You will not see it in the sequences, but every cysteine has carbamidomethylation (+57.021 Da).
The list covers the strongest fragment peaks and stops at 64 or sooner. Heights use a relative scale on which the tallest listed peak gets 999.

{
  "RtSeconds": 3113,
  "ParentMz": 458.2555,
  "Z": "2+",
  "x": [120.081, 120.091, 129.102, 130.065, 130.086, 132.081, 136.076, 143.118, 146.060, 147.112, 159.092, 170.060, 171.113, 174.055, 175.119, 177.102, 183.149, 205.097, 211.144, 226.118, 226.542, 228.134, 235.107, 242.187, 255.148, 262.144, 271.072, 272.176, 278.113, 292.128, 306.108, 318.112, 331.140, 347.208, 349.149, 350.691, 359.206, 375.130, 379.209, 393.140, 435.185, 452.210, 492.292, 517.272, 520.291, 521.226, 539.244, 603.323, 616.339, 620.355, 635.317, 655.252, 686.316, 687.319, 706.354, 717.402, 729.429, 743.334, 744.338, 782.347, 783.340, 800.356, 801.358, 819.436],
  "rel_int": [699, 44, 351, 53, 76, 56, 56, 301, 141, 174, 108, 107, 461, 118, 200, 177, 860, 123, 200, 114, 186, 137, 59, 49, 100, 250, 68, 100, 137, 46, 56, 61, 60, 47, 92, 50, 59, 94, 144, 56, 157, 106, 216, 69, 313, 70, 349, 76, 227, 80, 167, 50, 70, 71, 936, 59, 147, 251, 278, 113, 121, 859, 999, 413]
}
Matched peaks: y1 +R = 175.119, y4 +ENV = 517.272, y5 +V = 616.339, y6 +L = 729.429, a2 = 272.176, imm(W) = 159.092
Hits: {"WLVENVR": "more likely than not, 80%"}
Observed mass: 914.496 Da

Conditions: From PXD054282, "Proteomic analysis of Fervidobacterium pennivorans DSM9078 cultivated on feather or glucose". Sample: Fervidobacterium pennivorans DSM 9078. Experimental condition: strain: DSM 9078; genome: CP003260. Proteins were subjected to digestion with trypsin. The peptides were measured on Orbitrap Exploris 480.